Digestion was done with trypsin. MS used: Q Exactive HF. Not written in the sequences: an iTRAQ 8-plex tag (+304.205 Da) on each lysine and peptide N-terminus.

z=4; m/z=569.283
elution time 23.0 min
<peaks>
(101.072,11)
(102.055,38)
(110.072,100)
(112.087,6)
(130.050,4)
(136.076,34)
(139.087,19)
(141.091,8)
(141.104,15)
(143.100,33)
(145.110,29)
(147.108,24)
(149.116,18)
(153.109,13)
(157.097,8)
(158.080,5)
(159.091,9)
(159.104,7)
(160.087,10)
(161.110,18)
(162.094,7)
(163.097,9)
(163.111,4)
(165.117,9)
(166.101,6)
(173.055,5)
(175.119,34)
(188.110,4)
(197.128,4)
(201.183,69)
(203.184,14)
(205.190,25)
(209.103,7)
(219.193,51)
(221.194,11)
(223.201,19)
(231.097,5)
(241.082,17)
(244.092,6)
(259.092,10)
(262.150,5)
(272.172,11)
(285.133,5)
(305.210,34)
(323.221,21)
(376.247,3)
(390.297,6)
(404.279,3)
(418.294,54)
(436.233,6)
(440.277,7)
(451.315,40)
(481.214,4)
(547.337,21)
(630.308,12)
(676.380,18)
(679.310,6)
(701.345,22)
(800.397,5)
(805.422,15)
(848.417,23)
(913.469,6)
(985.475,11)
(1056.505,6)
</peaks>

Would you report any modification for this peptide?
Negative.

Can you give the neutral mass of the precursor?
2273.103 Da = 4 × (m/z − 1.00728).

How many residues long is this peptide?
The peptide has 17 residues.

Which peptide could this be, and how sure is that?
IEEELGDQAHFAGHNFR
Confidence: 99%
Next best: -

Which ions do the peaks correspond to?
101.072 immonium Q
102.055 immonium E
110.072 immonium H
112.087 immonium R-NH3
175.119 y1
305.210 intact tag
390.297 a1
418.294 b1
436.233 y3
547.337 b2
630.308 y5
676.380 b3
701.345 y6
805.422 b4
848.417 y7
985.475 y8
1056.505 y9

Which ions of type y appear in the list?
y1, y3, y5, y6, y7, y8 and y9.

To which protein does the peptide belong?
phosphopyruvate hydratase (A0A3Q1HJW2), residues 439 to 455 (shared; other genes: 1).

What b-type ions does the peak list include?
b1, b2, b3 and b4.

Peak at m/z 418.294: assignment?
The peak at m/z 418.294 is the ion b1, which here means the first residue (I), charge 1+.